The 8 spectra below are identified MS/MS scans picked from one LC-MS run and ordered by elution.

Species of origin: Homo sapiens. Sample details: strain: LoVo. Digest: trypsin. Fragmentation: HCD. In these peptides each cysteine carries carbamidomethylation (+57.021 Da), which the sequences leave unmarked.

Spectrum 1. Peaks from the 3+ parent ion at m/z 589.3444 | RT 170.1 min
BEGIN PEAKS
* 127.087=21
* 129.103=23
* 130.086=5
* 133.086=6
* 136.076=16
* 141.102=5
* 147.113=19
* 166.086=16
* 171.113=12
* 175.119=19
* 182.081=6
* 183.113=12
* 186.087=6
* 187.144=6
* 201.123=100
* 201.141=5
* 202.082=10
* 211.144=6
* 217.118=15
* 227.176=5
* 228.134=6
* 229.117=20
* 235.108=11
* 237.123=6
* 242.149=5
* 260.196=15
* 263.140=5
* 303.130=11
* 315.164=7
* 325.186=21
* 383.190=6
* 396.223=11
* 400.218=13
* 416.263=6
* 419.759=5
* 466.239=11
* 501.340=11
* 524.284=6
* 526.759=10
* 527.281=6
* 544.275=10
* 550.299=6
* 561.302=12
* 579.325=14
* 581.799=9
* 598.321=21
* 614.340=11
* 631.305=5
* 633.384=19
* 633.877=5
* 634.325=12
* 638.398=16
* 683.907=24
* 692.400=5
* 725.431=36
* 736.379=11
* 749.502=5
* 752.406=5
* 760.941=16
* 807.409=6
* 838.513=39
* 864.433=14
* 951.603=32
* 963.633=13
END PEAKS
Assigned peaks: [(147.113, "y1 +K"), (260.196, "y2 +L"), (187.144, "y3^2+ +I"), (501.340, "y5 +AG"), (638.398, "y6 +H"), (725.431, "y7 +S"), (838.513, "y8 +L"), (419.759, "y8^2+"), (951.603, "y9 +L"), (633.384, "y12^2+ +SNL"), (683.907, "y13^2+ +T"), (400.218, "b3 +(carb)-DLK"), (129.103, "y1-H2O"), (130.086, "y1-NH3"), (383.190, "b3-NH3"), (242.149, "int AGI"), (303.130, "int TSN"), (315.164, "int SNL")]
Interpretation: (carb)-DLKTSNLLLSHAGILK
Reliability: 95%
Alternatives: DLK(carb)TSNLLLSHAGILK (5%)
Mass error: +0.9 ppm; Bonds covered: 10 of 15

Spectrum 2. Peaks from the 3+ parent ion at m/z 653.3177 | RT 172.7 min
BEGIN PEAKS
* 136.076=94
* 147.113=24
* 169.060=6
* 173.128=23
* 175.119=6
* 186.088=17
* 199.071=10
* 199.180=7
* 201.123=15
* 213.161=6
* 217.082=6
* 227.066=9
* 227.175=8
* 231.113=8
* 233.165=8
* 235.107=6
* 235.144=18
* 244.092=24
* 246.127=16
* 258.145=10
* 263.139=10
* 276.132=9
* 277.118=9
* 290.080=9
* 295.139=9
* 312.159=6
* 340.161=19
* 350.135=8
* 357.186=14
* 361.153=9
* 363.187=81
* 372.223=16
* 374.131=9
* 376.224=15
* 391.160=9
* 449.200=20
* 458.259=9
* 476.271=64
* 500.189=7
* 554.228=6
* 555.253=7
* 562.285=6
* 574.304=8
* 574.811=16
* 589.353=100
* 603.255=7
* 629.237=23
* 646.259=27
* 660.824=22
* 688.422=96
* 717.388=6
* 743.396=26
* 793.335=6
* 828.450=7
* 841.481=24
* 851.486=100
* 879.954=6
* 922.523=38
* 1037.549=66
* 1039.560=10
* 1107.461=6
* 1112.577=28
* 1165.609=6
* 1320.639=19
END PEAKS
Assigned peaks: [(147.113, "y1 +K"), (363.187, "y3 +SE"), (476.271, "y4 +L"), (589.353, "y5 +L"), (688.422, "y6 +V"), (851.486, "y7 +Y"), (922.523, "y8 +A"), (1037.549, "y9 +D"), (1165.609, "y10 +Q"), (357.186, "b3 +(carb)-GQK"), (646.259, "b5 +CE"), (793.335, "b6 +F"), (554.228, "b9^2+ +QDA"), (258.145, "y2-H2O"), (458.259, "y4-H2O"), (574.304, "y10-H2O^2+"), (340.161, "b3-NH3"), (500.189, "b4-NH3"), (629.237, "b5-NH3"), (173.128, "int LS-CO"), (199.071, "int SE-H2O"), (199.180, "int LL-CO"), (201.123, "int LS"), (213.161, "int VL"), (217.082, "int SE"), (227.175, "int LL"), (235.107, "int AY"), (235.144, "int YV-CO"), (244.092, "int QD"), (263.139, "int YV"), (276.132, "int FQ"), (277.118, "int EF"), (290.080, "int CE"), (350.135, "int DAY"), (376.224, "int YVL"), (391.160, "int FQD"), (449.200, "int DAYV"), (136.076, "immonium Y")]
Interpretation: (carb)-GQKCEFQDAYVLLSEK
Reliability: 85%
Alternatives: GQK(carb)CEFQDAYVLLSEK (10%)
Mass error: +3.1 ppm; Bonds covered: 11 of 15; Taxon: Homo sapiens

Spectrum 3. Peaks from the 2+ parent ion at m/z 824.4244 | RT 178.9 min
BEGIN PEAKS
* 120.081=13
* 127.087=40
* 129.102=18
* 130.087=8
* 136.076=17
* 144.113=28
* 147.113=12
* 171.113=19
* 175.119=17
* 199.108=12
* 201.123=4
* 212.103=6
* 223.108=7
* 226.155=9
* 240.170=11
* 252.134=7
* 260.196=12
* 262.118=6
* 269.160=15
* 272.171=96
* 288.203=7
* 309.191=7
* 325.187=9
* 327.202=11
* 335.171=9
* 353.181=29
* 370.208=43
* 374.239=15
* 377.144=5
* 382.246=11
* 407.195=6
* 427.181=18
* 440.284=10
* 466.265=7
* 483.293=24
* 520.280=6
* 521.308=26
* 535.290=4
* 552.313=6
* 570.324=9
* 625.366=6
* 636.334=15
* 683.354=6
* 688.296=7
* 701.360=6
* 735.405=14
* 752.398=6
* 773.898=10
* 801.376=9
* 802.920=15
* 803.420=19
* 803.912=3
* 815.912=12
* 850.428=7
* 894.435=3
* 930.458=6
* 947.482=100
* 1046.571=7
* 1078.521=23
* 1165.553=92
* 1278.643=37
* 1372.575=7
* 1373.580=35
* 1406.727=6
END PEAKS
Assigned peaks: [(147.113, "y1 +K"), (260.196, "y2 +L"), (374.239, "y3 +N"), (521.308, "y4 +F"), (636.334, "y5 +D"), (735.405, "y6 +V"), (850.428, "y7 +D"), (947.482, "y8 +P"), (1078.521, "y9 +M"), (1165.553, "y10 +S"), (1278.643, "y11 +I"), (1406.727, "y12 +K"), (752.398, "y13^2+ +P"), (370.208, "b3 +(carb)-TPK"), (483.293, "b4 +I"), (570.324, "b5 +S"), (701.360, "b6 +M"), (129.102, "y1-H2O"), (130.087, "y1-NH3"), (930.458, "y8-NH3"), (353.181, "b3-NH3"), (466.265, "b4-NH3"), (552.313, "b5-H2O"), (683.354, "b6-H2O"), (815.912, "p-NH3^2+"), (201.123, "int IS"), (226.155, "int PK"), (262.118, "int FN"), (377.144, "int DFN"), (427.181, "int PDVD"), (688.296, "int PDVDFN"), (120.081, "immonium F")]
Interpretation: (carb)-TPKISMPDVDFNLK
Reliability: 99%
Mass error: +0.3 ppm; Bonds covered: 13 of 13; Taxon: Homo sapiens

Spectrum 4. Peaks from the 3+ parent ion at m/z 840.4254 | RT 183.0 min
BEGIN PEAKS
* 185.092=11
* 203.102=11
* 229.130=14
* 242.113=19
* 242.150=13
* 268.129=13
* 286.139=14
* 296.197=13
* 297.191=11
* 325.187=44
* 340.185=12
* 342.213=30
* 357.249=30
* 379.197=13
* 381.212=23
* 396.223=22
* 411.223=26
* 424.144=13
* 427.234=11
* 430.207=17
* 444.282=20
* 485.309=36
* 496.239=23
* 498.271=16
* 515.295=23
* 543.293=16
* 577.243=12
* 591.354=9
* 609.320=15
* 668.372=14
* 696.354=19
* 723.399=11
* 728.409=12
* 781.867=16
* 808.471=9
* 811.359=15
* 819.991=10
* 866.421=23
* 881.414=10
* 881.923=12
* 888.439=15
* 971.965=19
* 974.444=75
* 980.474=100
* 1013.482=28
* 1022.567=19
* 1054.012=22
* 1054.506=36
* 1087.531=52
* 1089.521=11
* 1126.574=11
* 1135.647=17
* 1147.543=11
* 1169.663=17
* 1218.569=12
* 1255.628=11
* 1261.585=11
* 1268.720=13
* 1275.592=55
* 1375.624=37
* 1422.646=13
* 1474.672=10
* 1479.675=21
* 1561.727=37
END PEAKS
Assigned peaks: [(357.249, "y3 +PLK"), (444.282, "y4 +S"), (591.354, "y5 +F"), (728.409, "y6 +H"), (888.439, "y7 +C"), (1147.543, "y9 +CV"), (1261.585, "y10 +N"), (1375.624, "y11 +N"), (1474.672, "y12 +V"), (1561.727, "y13 +S"), (881.414, "y15^2+ +SI"), (980.474, "y17^2+ +PT"), (1054.012, "y18^2+ +F"), (1089.521, "y19^2+ +A"), (229.130, "b2 +(carb)-KG"), (342.213, "b3 +I"), (971.965, "y17-NH3^2+"), (325.187, "b3-NH3"), (396.223, "b4-NH3"), (543.293, "b5-NH3"), (242.150, "int GIA"), (268.129, "int PTS-H2O"), (286.139, "int PTS"), (881.923, "y15^2+ isotope"), (1054.506, "y18^2+ isotope")]
Interpretation: (carb)-KGIAFPTSISVNNCVCHFSPLK
Reliability: 99%
Mass error: +3.3 ppm; Bonds covered: 15 of 21; Taxon: Homo sapiens

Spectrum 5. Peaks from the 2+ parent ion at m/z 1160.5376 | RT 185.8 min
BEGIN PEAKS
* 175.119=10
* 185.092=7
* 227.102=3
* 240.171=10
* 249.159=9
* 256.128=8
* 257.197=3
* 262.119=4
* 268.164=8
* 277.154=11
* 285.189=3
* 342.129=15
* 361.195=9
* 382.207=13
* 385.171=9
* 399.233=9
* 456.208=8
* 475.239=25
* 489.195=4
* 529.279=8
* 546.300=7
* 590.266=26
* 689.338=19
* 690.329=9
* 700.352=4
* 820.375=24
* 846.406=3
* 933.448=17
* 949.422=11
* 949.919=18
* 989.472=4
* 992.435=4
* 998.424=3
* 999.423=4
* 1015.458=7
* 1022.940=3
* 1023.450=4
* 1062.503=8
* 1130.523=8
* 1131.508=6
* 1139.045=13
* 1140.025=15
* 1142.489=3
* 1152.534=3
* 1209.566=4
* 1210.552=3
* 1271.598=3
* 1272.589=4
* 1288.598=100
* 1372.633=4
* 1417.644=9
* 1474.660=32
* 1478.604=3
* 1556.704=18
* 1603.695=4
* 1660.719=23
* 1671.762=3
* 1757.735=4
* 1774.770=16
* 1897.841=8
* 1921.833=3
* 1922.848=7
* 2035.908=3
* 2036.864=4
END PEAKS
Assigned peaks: [(175.119, "y1 +R"), (361.195, "y2 +W"), (475.239, "y3 +N"), (590.266, "y4 +D"), (689.338, "y5 +V"), (820.375, "y6 +M"), (933.448, "y7 +L"), (1062.503, "y8 +E"), (1288.598, "y10 +PE"), (1417.644, "y11 +E"), (1474.660, "y12 +G"), (1603.695, "y13 +E"), (1660.719, "y14 +G"), (1774.770, "y15 +N"), (1921.833, "y16 +F"), (285.189, "b2 +(carb)-KL"), (399.233, "b3 +N"), (546.300, "b4 +F"), (846.406, "b7 +NGE"), (1757.735, "y15-NH3"), (268.164, "b2-NH3"), (382.207, "b3-NH3"), (529.279, "b4-NH3"), (1015.458, "b9-NH3"), (257.197, "a2"), (227.102, "int EP"), (262.119, "int NF"), (1922.848, "y16 isotope")]
Interpretation: (carb)-KLNFNGEGEPEELMVDNWR
Reliability: 99%
Mass error: +0.7 ppm; Bonds covered: 16 of 18; Taxon: Homo sapiens

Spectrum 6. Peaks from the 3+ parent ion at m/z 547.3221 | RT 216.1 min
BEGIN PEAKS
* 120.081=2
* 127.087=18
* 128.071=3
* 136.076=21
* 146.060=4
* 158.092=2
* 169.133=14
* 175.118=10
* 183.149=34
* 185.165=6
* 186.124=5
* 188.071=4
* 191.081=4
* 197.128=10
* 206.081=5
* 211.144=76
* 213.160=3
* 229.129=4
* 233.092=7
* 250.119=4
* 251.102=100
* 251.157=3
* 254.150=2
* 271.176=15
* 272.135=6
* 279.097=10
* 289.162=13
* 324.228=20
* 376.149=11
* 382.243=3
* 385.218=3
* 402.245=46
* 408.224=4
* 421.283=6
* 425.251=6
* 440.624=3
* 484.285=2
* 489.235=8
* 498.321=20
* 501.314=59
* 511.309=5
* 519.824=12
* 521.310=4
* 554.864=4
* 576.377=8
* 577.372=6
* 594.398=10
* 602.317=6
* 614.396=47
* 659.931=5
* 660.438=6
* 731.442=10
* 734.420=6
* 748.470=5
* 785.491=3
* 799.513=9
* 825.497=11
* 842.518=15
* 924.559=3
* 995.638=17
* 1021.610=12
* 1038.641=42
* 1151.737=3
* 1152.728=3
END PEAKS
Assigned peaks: [(175.118, "y1 +R"), (289.162, "y2 +N"), (402.245, "y3 +L"), (501.314, "y4 +V"), (251.157, "y4^2+"), (614.396, "y5 +L"), (785.491, "y6 +K(carb)"), (842.518, "y7 +G"), (1038.641, "y9 +PV"), (519.824, "y9^2+"), (279.097, "b2 +DY"), (376.149, "b3 +P"), (489.235, "b4 +L"), (602.317, "b5 +I"), (158.092, "y1-NH3"), (272.135, "y2-NH3"), (385.218, "y3-NH3"), (484.285, "y4-NH3"), (825.497, "y7-NH3"), (924.559, "y8-NH3"), (1021.610, "y9-NH3"), (511.309, "y9-NH3^2+"), (251.102, "a2"), (169.133, "int PV-CO"), (183.149, "int PL-CO"), (185.165, "int LV-CO"), (197.128, "int PV"), (211.144, "int PL"), (213.160, "int LV"), (229.129, "int GK(carb)"), (254.150, "int PVG"), (324.228, "int PLI"), (421.283, "int PLIP"), (425.251, "int PVGK(carb)"), (577.372, "int PLIPVG"), (136.076, "immonium Y")]
Interpretation: DYPLIPVGK(carb)LVLNR
Reliability: 99%
Mass error: -0.8 ppm; Bonds covered: 11 of 13; Taxon: Homo sapiens

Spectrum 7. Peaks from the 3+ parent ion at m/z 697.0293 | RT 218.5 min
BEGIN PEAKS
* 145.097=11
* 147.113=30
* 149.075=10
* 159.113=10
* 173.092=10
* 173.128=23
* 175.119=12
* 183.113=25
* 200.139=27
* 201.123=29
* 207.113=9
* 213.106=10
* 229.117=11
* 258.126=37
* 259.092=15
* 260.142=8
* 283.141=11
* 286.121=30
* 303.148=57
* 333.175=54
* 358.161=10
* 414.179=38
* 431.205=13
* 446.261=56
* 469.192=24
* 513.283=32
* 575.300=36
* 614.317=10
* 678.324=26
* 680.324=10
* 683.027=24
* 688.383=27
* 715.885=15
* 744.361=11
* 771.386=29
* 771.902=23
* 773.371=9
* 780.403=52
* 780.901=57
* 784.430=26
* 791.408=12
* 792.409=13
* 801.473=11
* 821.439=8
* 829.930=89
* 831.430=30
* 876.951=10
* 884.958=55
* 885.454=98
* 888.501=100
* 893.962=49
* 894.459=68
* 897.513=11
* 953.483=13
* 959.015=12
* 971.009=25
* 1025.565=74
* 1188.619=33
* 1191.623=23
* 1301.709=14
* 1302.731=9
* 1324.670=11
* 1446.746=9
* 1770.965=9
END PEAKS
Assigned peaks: [(147.113, "y1 +K"), (333.175, "y3 +GE"), (446.261, "y4 +L"), (575.300, "y5 +E"), (688.383, "y6 +L"), (801.473, "y7 +L"), (888.501, "y8 +S"), (1025.565, "y9 +H"), (513.283, "y9^2+"), (1188.619, "y10 +Y"), (1301.709, "y11 +L"), (715.885, "y12^2+ +E"), (780.403, "y13^2+ +E"), (829.930, "y14^2+ +V"), (893.962, "y15^2+ +Q"), (303.148, "b2 +(carb)-MK"), (431.205, "b3 +Q"), (784.430, "y7-NH3"), (771.386, "y13-H2O^2+"), (771.902, "y13-NH3^2+"), (884.958, "y15-H2O^2+"), (885.454, "y15-NH3^2+"), (286.121, "b2-NH3"), (414.179, "b3-NH3"), (173.128, "int SL-CO"), (183.113, "int SL-H2O"), (201.123, "int SL"), (229.117, "int VE"), (259.092, "int EE"), (358.161, "int VEE"), (780.901, "y13^2+ isotope"), (894.459, "y15^2+ isotope")]
Interpretation: (carb)-MKQVEELYHSLLELGEK
Reliability: 98%
Mass error: +4.7 ppm; Bonds covered: 14 of 16; Taxon: Homo sapiens

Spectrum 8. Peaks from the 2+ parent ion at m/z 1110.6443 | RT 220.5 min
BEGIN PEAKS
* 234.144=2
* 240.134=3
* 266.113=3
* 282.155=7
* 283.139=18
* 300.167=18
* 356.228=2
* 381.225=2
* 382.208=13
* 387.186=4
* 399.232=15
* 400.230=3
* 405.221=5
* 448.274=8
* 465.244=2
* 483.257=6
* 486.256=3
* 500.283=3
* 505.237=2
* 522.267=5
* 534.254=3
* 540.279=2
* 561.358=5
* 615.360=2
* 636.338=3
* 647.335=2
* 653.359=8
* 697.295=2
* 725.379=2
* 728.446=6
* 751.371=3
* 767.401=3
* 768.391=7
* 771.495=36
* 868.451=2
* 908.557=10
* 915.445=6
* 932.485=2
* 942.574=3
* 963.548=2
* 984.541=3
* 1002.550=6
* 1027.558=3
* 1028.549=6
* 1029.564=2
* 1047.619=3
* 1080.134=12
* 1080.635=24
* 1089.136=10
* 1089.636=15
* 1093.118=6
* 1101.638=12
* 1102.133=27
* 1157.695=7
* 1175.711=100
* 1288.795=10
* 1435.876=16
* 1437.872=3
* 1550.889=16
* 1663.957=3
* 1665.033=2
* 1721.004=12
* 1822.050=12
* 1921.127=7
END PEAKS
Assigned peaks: [(234.144, "y2 +SK"), (448.274, "y4 +TL"), (561.358, "y5 +L"), (771.495, "y7 +PI"), (908.557, "y8 +H"), (1175.711, "y11 +PGL"), (1288.795, "y12 +I"), (1435.876, "y13 +F"), (1550.889, "y14 +D"), (1663.957, "y15 +L"), (1721.004, "y16 +G"), (1822.050, "y17 +T"), (1921.127, "y18 +V"), (300.167, "b2 +(carb)-QK"), (399.232, "b3 +V"), (500.283, "b4 +T"), (932.485, "b8"), (1157.695, "y11-H2O"), (282.155, "b2-H2O"), (283.139, "b2-NH3"), (381.225, "b3-H2O"), (382.208, "b3-NH3"), (483.257, "b4-NH3"), (540.279, "b5-NH3"), (653.359, "b6-NH3"), (767.401, "b7-H2O"), (768.391, "b7-NH3"), (915.445, "b8-NH3"), (1027.558, "b9-H2O"), (1028.549, "b9-NH3"), (1101.638, "p-H2O^2+"), (1102.133, "p-NH3^2+"), (387.186, "int TGLD"), (405.221, "int PGLH"), (615.360, "int PGLHPI")]
Interpretation: (carb)-QKVTGLDFIPGLHPILTLSK
Reliability: 95%
Mass error: +2.8 ppm; Bonds covered: 13 of 19; Taxon: Homo sapiens